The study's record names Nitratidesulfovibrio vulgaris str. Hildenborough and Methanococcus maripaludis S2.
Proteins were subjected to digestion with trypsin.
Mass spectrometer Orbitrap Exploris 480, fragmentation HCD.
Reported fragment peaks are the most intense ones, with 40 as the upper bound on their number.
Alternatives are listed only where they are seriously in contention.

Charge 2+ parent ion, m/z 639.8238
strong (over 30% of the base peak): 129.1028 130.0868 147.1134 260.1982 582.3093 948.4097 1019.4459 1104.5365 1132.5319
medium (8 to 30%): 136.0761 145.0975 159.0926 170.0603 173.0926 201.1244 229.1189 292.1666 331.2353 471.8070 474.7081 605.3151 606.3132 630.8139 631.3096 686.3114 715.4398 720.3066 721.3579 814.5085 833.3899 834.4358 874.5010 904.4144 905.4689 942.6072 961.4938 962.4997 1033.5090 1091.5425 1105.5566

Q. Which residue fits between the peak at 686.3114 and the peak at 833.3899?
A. The spacing of 147.0785 matches phenylalanine (F), whose residue mass is 147.0684.

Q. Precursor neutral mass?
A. Evaluating 2 × (m/z − 1.00728) gives 1277.633 Da.

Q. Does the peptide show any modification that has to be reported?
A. No modification to report.

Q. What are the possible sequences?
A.
#1 DIGRDEFDALK (confident)

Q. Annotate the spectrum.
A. 147.1134 is y1 | 260.1982 is y2 | 331.2353 is y3 | 582.3093 is y10(2+) | 229.1189 is b2 | 686.3114 is b6 | 833.3899 is b7 | 948.4097 is b8 | 474.7081 is b8(2+) | 1019.4459 is b9 | 1132.5319 is b10 | 129.1028 is y1-H2O | 130.0868 is y1-NH3 | 201.1244 is a2 | 1104.5365 is a10 | 630.8139 is precursor-H2O(2+) | 631.3096 is precursor-NH3(2+)

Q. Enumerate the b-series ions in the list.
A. b2, b6, b7, b8, b9 and b10.

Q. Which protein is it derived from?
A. PBS lyase HEAT domain protein repeat-containing protein (DVU_2077, Q72AC0, Nitratidesulfovibrio vulgaris), residues 90 to 100.

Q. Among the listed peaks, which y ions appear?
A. y1, y2, y3 and y10.

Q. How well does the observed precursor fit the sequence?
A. The calculated value is m/z 639.8199, and the resulting error is +6.1 ppm.